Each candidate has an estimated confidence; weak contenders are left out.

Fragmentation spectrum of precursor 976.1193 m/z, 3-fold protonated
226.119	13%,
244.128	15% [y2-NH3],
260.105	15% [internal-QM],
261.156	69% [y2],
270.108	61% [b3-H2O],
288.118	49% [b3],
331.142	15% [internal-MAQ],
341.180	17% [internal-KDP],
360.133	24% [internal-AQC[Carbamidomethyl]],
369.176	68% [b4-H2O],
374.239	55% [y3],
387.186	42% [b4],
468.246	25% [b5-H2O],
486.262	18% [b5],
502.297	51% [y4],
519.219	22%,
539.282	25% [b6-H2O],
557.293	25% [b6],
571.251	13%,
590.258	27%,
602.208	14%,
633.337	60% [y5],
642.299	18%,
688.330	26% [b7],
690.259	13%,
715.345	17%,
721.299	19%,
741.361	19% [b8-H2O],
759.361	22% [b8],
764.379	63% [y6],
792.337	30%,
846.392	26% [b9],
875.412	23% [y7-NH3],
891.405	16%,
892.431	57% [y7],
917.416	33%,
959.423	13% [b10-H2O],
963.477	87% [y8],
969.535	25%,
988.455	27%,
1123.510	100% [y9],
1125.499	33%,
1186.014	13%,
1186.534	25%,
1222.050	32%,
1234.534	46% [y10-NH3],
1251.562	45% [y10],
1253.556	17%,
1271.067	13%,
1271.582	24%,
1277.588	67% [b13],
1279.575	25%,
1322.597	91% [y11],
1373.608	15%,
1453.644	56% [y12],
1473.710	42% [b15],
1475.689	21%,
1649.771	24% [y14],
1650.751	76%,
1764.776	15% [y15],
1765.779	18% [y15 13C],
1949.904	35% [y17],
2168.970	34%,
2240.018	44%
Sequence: GETVVAMASMGKDPVMAQC[Carbamidomethyl]AQMMQLNK [high]
Elemental formula: C119H204N34O39S6
Error: +0.4 ppm
Share of listed intensity explained: 70%
Bonds covered: 21 of 26
Species: Sordaria macrospora

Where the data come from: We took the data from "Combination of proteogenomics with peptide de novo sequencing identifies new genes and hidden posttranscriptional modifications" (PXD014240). The sample was sourced from Sordaria macrospora. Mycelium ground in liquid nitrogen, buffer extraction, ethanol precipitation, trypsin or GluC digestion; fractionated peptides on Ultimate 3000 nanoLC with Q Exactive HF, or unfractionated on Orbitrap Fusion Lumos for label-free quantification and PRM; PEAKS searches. The proteins had been digested by trypsin.